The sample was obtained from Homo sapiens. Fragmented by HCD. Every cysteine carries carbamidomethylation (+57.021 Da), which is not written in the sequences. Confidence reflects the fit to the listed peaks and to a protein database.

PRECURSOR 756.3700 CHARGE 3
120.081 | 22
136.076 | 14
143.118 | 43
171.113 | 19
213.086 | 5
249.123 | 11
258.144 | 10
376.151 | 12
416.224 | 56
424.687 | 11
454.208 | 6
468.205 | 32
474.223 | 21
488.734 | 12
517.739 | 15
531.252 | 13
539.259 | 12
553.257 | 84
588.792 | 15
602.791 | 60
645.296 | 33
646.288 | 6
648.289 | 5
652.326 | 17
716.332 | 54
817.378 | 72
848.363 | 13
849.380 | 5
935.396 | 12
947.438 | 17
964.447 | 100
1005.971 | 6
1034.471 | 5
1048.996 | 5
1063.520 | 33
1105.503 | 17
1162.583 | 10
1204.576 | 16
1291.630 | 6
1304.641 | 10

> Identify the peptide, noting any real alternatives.
GISPFHEHAEVVFTANDSGPR
P(correct): 0.90

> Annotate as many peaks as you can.
120.08	immonium F
143.12	a2
171.11	b2
249.12	internal FT
258.14	b3
416.22	y4
488.73	b9(2+)
531.25	y5
553.26	b10(2+)
602.79	b11(2+)
645.30	y6
648.29	internal PFHEH
652.33	b12(2+)
716.33	y7
817.38	y8
964.45	y9
1049.00	y19(2+)
1063.52	y10
1105.50	b10
1162.58	y11
1204.58	b11
1291.63	y12

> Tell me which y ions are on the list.
y4, y5, y6, y7, y8, y9, y10, y11, y12 and y19.